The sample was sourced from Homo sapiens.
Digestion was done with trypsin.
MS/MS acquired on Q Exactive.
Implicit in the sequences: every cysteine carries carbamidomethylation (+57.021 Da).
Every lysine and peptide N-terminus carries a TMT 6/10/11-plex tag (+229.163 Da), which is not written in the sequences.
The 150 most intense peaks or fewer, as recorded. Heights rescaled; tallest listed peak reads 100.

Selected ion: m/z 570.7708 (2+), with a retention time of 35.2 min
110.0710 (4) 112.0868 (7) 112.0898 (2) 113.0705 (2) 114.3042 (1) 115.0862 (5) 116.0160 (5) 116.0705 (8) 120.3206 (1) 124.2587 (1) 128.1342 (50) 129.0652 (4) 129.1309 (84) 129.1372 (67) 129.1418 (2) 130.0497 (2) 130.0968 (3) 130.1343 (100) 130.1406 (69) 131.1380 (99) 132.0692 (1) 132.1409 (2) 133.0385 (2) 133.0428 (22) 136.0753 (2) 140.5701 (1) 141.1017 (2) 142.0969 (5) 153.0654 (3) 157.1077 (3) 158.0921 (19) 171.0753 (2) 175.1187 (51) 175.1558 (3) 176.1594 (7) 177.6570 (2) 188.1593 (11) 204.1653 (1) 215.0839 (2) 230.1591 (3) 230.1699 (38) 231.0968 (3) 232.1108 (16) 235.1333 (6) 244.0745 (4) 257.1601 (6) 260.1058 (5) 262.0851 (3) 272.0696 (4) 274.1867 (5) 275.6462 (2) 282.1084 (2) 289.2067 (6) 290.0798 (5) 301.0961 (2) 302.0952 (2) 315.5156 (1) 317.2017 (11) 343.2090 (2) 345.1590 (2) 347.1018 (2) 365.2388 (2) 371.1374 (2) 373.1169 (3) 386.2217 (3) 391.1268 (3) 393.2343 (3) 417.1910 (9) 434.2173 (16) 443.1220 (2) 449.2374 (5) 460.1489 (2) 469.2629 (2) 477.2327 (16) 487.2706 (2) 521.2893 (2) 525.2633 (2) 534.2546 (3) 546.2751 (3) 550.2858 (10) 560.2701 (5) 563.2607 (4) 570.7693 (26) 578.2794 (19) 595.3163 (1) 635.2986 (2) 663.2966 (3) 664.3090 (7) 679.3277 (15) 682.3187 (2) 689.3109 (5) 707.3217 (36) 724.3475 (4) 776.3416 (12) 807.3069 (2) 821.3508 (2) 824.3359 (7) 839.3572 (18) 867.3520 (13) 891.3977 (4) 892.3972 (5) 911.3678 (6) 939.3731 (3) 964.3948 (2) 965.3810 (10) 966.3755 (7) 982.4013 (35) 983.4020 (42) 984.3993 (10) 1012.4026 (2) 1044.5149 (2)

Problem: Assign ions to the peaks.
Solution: y1 175.12, y2 274.19, y3 434.22, y4 563.26, y5 664.31, y6 824.34, b1 317.20, b2 477.23, b3 578.28, b4 707.32, b5 867.35, y1-H2O 157.11, y1-NH3 158.09, y2-NH3 257.16, y3-NH3 417.19, y6-NH3 807.31, b3-H2O 560.27, b4-H2O 689.31, a1 289.21, a2 449.24, a3 550.29, a4 679.33, a5 839.36, parent^2 570.77, int. CTE-H2O 373.12, int. CTE 391.13, imm(R-NH3) 112.09, imm(C(cam)) 133.04, intact tag 230.17, reporter 128.13, reporter 129.13, reporter 129.14, reporter 129.14, reporter 130.13, reporter 130.14, reporter 131.14, reporter 13C 132.14

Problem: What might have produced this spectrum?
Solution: SCTECVR (99%)

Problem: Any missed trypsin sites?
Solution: None.

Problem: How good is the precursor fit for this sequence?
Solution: m/z (calc) = 570.7706; error = +0.4 ppm.

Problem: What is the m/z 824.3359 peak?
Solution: m/z 824.3359 corresponds to y6, i.e. the last 6 residues (CTECVR), charge 1+.